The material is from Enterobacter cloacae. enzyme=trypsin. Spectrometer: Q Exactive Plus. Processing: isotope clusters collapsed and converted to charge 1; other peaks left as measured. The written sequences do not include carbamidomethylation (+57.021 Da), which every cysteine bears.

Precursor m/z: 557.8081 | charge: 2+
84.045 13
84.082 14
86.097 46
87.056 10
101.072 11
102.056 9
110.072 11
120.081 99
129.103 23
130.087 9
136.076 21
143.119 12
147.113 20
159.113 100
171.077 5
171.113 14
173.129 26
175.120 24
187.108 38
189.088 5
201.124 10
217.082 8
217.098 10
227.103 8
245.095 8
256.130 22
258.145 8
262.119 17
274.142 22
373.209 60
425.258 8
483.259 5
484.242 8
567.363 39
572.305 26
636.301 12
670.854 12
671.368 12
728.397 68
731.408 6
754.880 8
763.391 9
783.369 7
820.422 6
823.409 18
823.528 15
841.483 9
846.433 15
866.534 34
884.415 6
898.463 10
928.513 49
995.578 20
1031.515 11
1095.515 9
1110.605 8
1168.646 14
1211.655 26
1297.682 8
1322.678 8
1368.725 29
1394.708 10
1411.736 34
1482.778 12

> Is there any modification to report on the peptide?
The answer is no.

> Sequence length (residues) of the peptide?
Number of residues: 11.

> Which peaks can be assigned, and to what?
y1 +K 147.113, y3 +PE 373.209, y5 +AQ 572.305, y7 +GV 728.397, y8 +L 841.483, y9 +S 928.513, b2 +SV 187.108, b3 +S 274.142, y1-H2O 129.103, y1-NH3 130.087, y2-H2O 258.145, y4-H2O 483.259, y4-NH3 484.242, b3-H2O 256.130, a2 159.113, int(LG-CO) 143.119, int(LG) 171.113, int(SL-CO) 173.129, int(SL) 201.124, int(PE) 227.103, imm. E-H2O 84.045, imm. K-NH3 84.082, imm. L/I 86.097, imm. Q 101.072, imm. E 102.056

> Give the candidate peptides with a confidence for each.
SVSLGVAQPEK - very strong, 99%

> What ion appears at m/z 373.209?
m/z 373.209 represents y3, namely the last 3 residues (PEK), charge 1+.

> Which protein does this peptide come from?
Oxidative stress defense protein (EGK68_15900, A0A427KIW0), residues 142 to 152 (shared; other genes: 9).

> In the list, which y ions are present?
y1, y3, y5, y7, y8 and y9.

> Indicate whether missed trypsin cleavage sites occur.
No missed cleavages.